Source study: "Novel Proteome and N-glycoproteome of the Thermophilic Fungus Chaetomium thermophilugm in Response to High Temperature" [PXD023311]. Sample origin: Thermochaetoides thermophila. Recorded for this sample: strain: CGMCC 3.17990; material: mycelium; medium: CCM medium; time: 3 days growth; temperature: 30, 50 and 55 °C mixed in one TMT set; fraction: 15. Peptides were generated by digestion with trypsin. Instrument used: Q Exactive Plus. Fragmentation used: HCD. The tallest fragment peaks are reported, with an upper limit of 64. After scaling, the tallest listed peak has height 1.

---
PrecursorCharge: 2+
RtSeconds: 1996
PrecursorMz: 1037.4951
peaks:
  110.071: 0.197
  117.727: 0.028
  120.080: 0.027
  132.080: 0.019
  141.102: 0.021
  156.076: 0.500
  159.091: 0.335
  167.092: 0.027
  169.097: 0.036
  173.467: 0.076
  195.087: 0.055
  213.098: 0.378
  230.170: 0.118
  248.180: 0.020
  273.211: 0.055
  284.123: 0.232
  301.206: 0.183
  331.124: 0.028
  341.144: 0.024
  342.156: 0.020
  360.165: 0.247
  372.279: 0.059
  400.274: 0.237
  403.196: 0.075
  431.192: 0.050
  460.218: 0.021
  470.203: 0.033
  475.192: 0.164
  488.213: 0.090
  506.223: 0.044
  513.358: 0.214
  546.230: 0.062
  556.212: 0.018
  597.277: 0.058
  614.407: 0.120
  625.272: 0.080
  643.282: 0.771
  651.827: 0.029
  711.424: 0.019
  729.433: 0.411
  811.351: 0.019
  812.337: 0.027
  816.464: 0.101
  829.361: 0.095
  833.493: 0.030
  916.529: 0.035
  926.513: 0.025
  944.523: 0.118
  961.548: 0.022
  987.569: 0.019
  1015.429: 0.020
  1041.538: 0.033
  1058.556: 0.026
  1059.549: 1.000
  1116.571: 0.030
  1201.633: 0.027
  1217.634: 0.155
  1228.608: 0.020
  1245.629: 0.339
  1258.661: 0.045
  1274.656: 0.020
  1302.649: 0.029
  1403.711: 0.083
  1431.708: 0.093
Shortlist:
1. (tmt)-AVLTDSQDWWPADFGH (99%)
Mods: a TMT 6/10/11-plex tag on the N-terminus
Formula: C93[13C]4H133N22[15N]O28
Explained intensity: 90%
Cleavages seen: 15 of 15
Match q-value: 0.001
Source protein: Catalase-peroxidase (katG, G0SFS6)
Protein's organism: Chaetomium thermophilum
Cleavage: one end was not made by the enzyme
Order taken from the database: none
Ion assignments:
| m/z | ion |
|---|---|
| 110.071 | immonium H |
| 120.080 | immonium F |
| 141.102 | internal PA-CO |
| 156.076 | y1 |
| 159.091 | immonium W |
| 169.097 | internal PA |
| 195.087 | y2-H2O |
| 213.098 | y2 |
| 230.170 | cleaved tag |
| 273.211 | a1 |
| 284.123 | internal PAD |
| 301.206 | b1 |
| 331.124 | internal DSQ |
| 342.156 | y3-H2O |
| 360.165 | y3 |
| 372.279 | a2 |
| 400.274 | b2 |
| 431.192 | internal PADF |
| 470.203 | internal WPAD |
| 475.192 | y4 |
| 488.213 | internal PADFG |
| 513.358 | b3 |
| 546.230 | y5 |
| 614.407 | b4 |
| 625.272 | y6-H2O |
| 643.282 | y6 |
| 711.424 | b5-H2O |
| 729.433 | b5 |
| 811.351 | y7-H2O |
| 816.464 | b6 |
| 829.361 | y7 |
| 916.529 | a7 |
| 926.513 | b7-H2O |
| 944.523 | b7 |
| 1041.538 | b8-H2O |
| 1059.549 | b8 |
| 1217.634 | a9 |
| 1228.608 | b9-NH3 |
| 1245.629 | b9 |
| 1403.711 | a10 |
| 1431.708 | b10 |